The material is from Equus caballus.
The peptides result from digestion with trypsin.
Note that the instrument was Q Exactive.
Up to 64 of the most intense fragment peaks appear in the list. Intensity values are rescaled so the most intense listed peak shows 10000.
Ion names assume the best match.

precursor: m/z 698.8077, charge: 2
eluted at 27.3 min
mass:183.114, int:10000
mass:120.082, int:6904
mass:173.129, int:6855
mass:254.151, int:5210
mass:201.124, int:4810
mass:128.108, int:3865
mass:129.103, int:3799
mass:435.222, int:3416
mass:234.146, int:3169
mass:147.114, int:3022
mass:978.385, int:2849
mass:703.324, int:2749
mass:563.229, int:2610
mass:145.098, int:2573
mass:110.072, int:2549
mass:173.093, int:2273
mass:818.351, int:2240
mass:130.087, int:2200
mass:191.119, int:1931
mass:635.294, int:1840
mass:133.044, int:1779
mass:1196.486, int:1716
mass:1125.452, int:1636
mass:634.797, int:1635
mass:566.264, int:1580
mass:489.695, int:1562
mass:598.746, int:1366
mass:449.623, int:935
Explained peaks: y1 at 147.114, y2 at 234.146, y4 at 435.222, y5 at 566.264, y6 at 703.324, y7 at 818.351, y8 at 978.385, y8^2 at 489.695, y9 at 1125.452, y9^2 at 563.229, y10 at 1196.486, y10^2 at 598.746, b2 at 201.124, y1-H2O at 129.103, y1-NH3 at 130.087, b2-H2O at 183.114, b3-H2O at 254.151, a2 at 173.129, int(TA-CO) at 145.098, int(TA) at 173.093, imm(H) at 110.072, imm(F) at 120.082, imm(C(cam)) at 133.044
Best hit: VTAFC[+57.0215]DHMSNSK
Confidence: very strong
Alternative assignments: none
Modifications: carbamidomethylation on C5
Theoretical neutral mass: 1395.5911 Da
Error: +7.0 ppm
Matched intensity: 88%
Bonds covered: 9 of 11
Measured neutral mass: 1395.601 Da